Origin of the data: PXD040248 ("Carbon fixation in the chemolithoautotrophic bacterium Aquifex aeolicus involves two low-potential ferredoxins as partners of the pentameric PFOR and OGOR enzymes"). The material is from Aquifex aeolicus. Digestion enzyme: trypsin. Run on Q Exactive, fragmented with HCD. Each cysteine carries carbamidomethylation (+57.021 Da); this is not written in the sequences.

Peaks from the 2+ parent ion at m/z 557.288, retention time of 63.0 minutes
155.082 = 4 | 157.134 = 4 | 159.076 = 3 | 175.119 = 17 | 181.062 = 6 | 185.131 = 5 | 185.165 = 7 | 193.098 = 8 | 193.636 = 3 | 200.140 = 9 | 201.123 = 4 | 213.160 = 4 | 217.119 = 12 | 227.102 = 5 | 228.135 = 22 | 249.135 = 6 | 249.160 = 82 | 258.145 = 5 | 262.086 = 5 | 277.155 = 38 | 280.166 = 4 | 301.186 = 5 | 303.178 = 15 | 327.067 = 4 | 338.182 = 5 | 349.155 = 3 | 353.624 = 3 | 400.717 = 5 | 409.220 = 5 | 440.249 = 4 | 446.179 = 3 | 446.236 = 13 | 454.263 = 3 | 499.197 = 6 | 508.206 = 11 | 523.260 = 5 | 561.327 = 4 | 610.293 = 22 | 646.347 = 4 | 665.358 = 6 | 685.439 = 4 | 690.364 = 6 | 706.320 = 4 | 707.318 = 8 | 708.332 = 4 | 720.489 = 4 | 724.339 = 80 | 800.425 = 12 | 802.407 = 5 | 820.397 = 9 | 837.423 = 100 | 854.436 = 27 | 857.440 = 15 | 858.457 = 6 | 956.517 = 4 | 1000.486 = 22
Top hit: LYINSNAYR
Estimated confidence: 99%
Modified residues: none; Elemental formula: C50H76N14O15; Backbone bonds with an ion: 8 of 8; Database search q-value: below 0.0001; Species: Aquifex aeolicus; Precursor neutral mass: 1112.561 Da
Assignments:
155.082 = 4 ? | 157.134 = 4 ? | 159.076 = 3 ? | 175.119 = 17 y1 | 181.062 = 6 ? | 185.131 = 5 ? | 185.165 = 7 ? | 193.098 = 8 ? | 193.636 = 3 ? | 200.140 = 9 int(IN-CO) | 201.123 = 4 ? | 213.160 = 4 ? | 217.119 = 12 ? | 227.102 = 5 ? | 228.135 = 22 int(IN) | 249.135 = 6 ? | 249.160 = 82 a2 | 258.145 = 5 ? | 262.086 = 5 ? | 277.155 = 38 b2 | 280.166 = 4 ? | 301.186 = 5 ? | 303.178 = 15 ? | 327.067 = 4 ? | 338.182 = 5 y2 | 349.155 = 3 ? | 353.624 = 3 ? | 400.717 = 5 ? | 409.220 = 5 y3 | 440.249 = 4 ? | 446.179 = 3 ? | 446.236 = 13 ? | 454.263 = 3 ? | 499.197 = 6 ? | 508.206 = 11 ? | 523.260 = 5 y4 | 561.327 = 4 ? | 610.293 = 22 y5 | 646.347 = 4 ? | 665.358 = 6 ? | 685.439 = 4 ? | 690.364 = 6 ? | 706.320 = 4 ? | 707.318 = 8 y6-NH3 | 708.332 = 4 ? | 720.489 = 4 ? | 724.339 = 80 y6 | 800.425 = 12 ? | 802.407 = 5 ? | 820.397 = 9 y7-NH3 | 837.423 = 100 y7 | 854.436 = 27 ? | 857.440 = 15 ? | 858.457 = 6 ? | 956.517 = 4 ? | 1000.486 = 22 y8